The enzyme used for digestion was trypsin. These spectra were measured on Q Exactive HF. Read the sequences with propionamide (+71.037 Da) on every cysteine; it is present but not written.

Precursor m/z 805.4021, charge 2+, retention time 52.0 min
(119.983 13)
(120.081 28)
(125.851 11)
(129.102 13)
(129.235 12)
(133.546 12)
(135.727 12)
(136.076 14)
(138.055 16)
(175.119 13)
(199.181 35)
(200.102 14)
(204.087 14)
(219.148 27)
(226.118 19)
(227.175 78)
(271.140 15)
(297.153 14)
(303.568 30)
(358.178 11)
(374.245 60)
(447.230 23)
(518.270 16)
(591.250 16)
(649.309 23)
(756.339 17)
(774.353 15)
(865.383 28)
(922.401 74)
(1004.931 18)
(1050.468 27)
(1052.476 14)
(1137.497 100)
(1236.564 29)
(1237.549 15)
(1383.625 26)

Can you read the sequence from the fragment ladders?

Precursor at m/z 805.4021 and 2+, hence neutral mass 1608.790 Da.

y ions, from the C-terminus, starting at water plus a proton (19.018):
y1 175.119: +156.101 = R
y ion 447.230: +272.111 = a gap (residues unknown)
y ion 518.270: +71.040 = A
y ion 649.309: +131.039 = M
y ion 865.383: +216.074 = possibly D + T, or E + S (order not shown)
y ion 922.401: +57.018 = G
y ion 1050.468: +128.067 = Q
y ion 1137.497: +87.029 = S
y ion 1236.564: +99.067 = V
y ion 1383.625: +147.061 = F
Intact peptide (MH+) less the final y ion: 226.17 = a gap consistent with L/I + L/I

The b-ion series, read from the N-terminus, with a start of 1.007 (one proton):
b2 227.175: +226.168 = a gap consistent with L/I + L/I
b3 374.245: +147.070 = F

From these steps alone: (226.168 Da)FVSQG(216.074 Da)MA(272.111 Da)R.

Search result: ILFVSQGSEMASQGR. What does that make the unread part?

IL accounts for the 226.168 gap (calc. 226.168).
SE accounts for the 216.074 gap (calc. 216.075).
SQG accounts for the 272.111 gap (calc. 272.112).
Total: 1608.793 Da calculated, 1608.790 Da from the precursor.

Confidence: confident
Fragment matches: {"1137.497": "y11", "227.175": "b2", "922.401": "y9", "374.245": "b3", "199.181": "a2", "1236.564": "y12", "865.383": "y8", "120.081": "Imm-F", "1050.468": "y10", "1383.625": "y13", "649.309": "y6", "447.230": "y4", "518.270": "y5", "175.119": "y1"}